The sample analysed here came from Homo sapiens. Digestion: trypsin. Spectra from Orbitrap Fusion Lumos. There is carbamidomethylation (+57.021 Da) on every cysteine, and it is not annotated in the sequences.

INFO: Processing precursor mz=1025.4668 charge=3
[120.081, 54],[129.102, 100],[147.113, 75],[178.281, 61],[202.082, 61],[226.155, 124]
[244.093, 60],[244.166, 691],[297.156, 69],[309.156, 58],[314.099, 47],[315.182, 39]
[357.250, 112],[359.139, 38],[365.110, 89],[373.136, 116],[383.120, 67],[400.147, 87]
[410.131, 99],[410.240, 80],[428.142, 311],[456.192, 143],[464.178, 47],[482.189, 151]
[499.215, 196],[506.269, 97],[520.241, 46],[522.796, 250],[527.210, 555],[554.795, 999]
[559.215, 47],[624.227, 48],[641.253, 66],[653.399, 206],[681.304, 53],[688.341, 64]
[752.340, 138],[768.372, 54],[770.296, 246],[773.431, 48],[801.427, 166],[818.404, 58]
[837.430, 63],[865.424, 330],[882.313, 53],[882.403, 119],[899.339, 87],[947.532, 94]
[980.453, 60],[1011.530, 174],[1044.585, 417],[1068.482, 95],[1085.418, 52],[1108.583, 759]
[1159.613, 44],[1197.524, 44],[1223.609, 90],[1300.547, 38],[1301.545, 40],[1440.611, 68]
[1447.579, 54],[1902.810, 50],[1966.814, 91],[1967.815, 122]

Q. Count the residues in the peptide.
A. It contains 27 residues.

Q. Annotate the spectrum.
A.
* 120.081 = imm(F)
* 129.102 = y1-H2O
* 147.113 = y1
* 202.082 = int. SN
* 226.155 = y2-H2O
* 244.093 = int. NE
* 244.166 = y2
* 297.156 = int. PQA
* 309.156 = int. PPN
* 314.099 = b3
* 315.182 = int. WK
* 357.250 = y3
* 359.139 = int. PNM[Oxidation]
* 373.136 = int. NEE
* 400.147 = a4
* 410.131 = b4-H2O
* 410.240 = int. PQAL
* 428.142 = b4
* 456.192 = int. PPNM[Oxidation]
* 499.215 = a5
* 506.269 = y9^2+
* 522.796 = y10-CH4SO^2+
* 527.210 = b5
* 554.795 = y10^2+
* 559.215 = int. NEEW
* 624.227 = b6-NH3
* 641.253 = b6
* 653.399 = y6
* 681.304 = int. PPNM[Oxidation]PQ
* 770.296 = b7
* 882.313 = b8-NH3
* 899.339 = b8
* 947.532 = y9-CH4SO
* 1011.530 = y9
* 1044.585 = y10-CH4SO
* 1085.418 = b9
* 1108.583 = y10
* 1159.613 = y11-CH4SO
* 1223.609 = y11
* 1300.547 = b11
* 1301.545 = b11 isotope
* 1447.579 = b12
* 1902.810 = b17-CH4SO
* 1966.814 = b17
* 1967.815 = b17 isotope

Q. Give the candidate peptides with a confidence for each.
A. [Gln->pyro-Glu]-QDSNVNEEWKSM[Oxidation]FGSLDPPNM[Oxidation]PQALPK
Certainty: 0.99